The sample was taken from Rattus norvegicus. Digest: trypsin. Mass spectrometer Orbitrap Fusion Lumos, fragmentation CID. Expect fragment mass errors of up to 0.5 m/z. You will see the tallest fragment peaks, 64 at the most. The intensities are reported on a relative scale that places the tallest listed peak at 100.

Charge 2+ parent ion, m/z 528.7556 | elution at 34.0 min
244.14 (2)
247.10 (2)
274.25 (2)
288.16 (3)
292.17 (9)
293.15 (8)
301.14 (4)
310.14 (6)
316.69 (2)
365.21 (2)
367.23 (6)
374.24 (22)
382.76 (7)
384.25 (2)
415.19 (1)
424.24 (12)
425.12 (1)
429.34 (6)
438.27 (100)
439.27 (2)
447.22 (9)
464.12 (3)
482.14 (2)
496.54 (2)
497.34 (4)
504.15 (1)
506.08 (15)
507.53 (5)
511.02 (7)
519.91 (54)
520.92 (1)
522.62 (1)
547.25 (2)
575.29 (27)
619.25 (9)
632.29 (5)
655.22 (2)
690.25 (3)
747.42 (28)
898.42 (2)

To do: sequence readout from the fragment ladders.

Given a precursor m/z of 528.7556 and a charge of 2+, the neutral mass equals 1055.497 Da.

We read the y series from the C-terminus, starting from water plus a proton (19.018):
y2 310.14: +291.12 = a gap consistent with C(+57.02) + M, or Q + Y
y4 482.14: +172.00 = a gap consistent with A + T, or D + G
y5 619.25: +137.11 = H
y6 690.25: +71.00 = A
From the final y ion to the whole peptide (MH+): 366.25 = H with the terminal +229.16

b ions read from the N-terminal end; the starting point is a proton (1.007):
b1 367.23: +366.22 = H with the terminal +229.16
b2 438.27: +71.04 = A
b3 575.29: +137.02 = H
b4 632.29: +57.00 = G
b5 747.42: +115.13 = D
From the last b ion up to MH+ less water: 291.07 = a gap consistent with C(+57.02) + M, or Q + Y

From these steps alone: [+229.1629]-HAHGD[291.12].

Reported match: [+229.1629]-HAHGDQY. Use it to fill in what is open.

291.12: QY, 291.122 by calculation
Peptide mass: 1055.499 Da (calculated).

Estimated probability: 0.98
Peak labels: y2-H2O 292.17 | y5-H2O++ 301.14 | y2 310.14 | b1 367.23 | b5++ 374.24 | b2 438.27 | b2 13C 439.27 | y4-H2O 464.12 | y4 482.14 | parent-H2O++ 519.91 | a3 547.25 | b3 575.29 | y5 619.25 | b4 632.29 | y6 690.25 | b5 747.42